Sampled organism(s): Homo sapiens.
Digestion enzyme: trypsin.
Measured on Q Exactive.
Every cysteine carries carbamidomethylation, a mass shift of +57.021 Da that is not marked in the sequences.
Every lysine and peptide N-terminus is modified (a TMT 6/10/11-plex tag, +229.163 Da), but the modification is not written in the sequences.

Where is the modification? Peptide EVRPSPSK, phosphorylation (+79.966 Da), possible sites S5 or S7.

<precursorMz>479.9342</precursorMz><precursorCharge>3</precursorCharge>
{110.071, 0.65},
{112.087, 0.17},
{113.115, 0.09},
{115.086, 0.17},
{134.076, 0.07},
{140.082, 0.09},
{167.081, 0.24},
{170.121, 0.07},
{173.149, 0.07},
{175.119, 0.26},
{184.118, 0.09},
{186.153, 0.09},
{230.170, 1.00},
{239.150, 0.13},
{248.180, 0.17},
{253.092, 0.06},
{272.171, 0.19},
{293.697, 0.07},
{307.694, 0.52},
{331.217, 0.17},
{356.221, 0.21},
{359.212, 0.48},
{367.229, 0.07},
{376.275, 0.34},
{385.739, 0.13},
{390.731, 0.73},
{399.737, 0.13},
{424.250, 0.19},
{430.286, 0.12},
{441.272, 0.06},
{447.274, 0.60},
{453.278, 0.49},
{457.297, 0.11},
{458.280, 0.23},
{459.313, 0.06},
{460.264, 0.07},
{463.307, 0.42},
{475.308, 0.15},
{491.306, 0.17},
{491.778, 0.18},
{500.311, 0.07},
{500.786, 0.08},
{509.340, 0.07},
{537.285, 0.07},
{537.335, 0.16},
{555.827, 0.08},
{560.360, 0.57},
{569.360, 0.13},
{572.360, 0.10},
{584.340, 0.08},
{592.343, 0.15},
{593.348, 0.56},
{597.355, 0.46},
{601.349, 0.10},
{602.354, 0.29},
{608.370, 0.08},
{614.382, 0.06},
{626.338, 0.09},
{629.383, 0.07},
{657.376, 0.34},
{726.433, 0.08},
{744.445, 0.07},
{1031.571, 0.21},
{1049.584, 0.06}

The observation of y2 at 463.307 and y3 at 560.360 is consistent with S5 and inconsistent with S7. Site assignment: S5 (EVRPS(ph)PSK).

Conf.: 99%
Annotation: 112.087 Imm-R-NH3, 230.170 whole tag, 272.171 y3-NH3++, 307.694 b3++, 331.217 a1, 356.221 b4++, 359.212 b1, 376.275 y1, 390.731 b5-H3PO4++, 430.286 a2, 447.274 precursor-H3PO4+++, 458.280 b2, 463.307 y2, 491.306 y7-H3PO4++, 560.360 y3, 597.355 b3-NH3, 614.382 b3, 629.383 y4-H3PO4, 726.433 y5-H3PO4